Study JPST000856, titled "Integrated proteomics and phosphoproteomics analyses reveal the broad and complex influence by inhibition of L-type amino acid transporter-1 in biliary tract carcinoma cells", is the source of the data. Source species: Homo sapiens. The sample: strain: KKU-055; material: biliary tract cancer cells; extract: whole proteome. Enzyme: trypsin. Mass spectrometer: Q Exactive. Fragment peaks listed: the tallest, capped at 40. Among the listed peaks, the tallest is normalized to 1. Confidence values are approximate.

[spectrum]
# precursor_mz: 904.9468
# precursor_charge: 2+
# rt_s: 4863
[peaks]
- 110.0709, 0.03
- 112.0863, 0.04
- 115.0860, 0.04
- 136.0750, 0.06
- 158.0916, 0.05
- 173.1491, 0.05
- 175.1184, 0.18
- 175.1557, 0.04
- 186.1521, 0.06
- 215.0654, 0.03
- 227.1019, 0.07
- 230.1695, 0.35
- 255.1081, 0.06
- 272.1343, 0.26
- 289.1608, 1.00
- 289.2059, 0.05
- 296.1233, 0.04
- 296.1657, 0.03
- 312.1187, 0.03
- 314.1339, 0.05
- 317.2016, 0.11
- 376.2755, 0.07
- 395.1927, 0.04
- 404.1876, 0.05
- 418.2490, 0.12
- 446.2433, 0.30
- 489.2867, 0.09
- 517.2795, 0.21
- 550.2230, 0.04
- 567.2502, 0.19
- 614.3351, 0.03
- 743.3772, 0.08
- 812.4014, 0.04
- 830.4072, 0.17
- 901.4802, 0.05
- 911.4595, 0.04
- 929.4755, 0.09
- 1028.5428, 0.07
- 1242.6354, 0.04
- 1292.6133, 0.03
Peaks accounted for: 112.0863 Imm-R-17 | 136.0750 Imm-Y | 158.0916 y1-17 | 175.1184 y1 | 227.1019 internal-PE | 230.1695 cleaved tag | 272.1343 y2-17 | 289.1608 y2 | 289.2059 a1 | 296.1233 internal-PES-18 | 314.1339 internal-PES | 317.2016 b1 | 404.1876 y3 | 418.2490 a2 | 446.2433 b2 | 489.2867 a3 | 517.2795 b3 | 550.2230 y4-17 | 567.2502 y4 | 614.3351 b4 | 743.3772 b5 | 812.4014 b6-18 | 830.4072 b6 | 901.4802 a7 | 911.4595 b7-18 | 929.4755 b7 | 1028.5428 b8 | 1242.6354 b10 | 1292.6133 y11
Top hit: [+229.1629]-SEAPESVVVDYN[+0.9840]NR
Confidence: confident, 98%
Modified residues: a TMT 6/10/11-plex tag on the N-terminus and deamidation on N12
Elemental formula: C74[13C]4H122N19[15N]O29
Calculated monoisotopic mass: 1807.8791 Da
Explained intensity: 89%
Bond coverage: 12 of 13
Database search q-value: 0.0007
Protein: Zinc finger and BTB domain-containing protein 10 (ZBTB10, Q96DT7)
Position in protein: 469-482
Organism: Homo sapiens
Neutral mass: 1807.879 Da
Order taken from the database: V9-D10